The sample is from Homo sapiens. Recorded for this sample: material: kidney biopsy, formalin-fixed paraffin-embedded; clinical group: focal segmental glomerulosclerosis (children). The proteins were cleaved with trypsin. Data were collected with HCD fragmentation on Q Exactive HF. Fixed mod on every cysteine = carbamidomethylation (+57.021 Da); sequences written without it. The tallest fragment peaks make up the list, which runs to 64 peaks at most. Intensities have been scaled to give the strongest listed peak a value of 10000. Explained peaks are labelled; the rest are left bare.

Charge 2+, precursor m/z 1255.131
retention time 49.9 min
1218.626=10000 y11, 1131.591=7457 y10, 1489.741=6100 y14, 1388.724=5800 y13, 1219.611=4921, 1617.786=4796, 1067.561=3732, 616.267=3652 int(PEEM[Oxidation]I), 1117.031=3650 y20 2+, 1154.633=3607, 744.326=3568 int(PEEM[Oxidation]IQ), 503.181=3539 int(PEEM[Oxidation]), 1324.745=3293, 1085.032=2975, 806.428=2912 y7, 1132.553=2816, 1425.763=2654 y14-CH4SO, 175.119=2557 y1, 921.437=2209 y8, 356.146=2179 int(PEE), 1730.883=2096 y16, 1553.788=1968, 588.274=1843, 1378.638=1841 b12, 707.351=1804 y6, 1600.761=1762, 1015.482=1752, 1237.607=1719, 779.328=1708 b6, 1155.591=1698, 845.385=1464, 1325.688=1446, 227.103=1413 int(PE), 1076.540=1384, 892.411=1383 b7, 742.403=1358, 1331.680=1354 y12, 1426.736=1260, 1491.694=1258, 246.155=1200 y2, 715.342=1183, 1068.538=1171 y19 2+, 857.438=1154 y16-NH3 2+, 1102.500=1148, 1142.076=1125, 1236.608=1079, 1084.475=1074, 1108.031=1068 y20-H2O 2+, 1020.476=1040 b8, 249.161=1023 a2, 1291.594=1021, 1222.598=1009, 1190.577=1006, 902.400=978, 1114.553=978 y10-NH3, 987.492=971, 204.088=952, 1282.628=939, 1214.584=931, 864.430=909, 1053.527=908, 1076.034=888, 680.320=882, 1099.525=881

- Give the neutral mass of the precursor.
  It comes to 2508.247 Da, via (m/z − 1.00728) × 2.

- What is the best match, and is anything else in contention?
  IYPEEM[Oxidation]IQTGISPIDVM[Oxidation]NSIAR [99%]

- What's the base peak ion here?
  You are looking at y11 at m/z 1218.626, which corresponds to the last 11 residues (SPIDVMNSIAR), charge 1+.

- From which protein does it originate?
  V-type proton ATPase subunit B, kidney isoform (ATP6V1B1, P15313), residues 158 to 179.

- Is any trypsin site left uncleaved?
  Zero missed sites.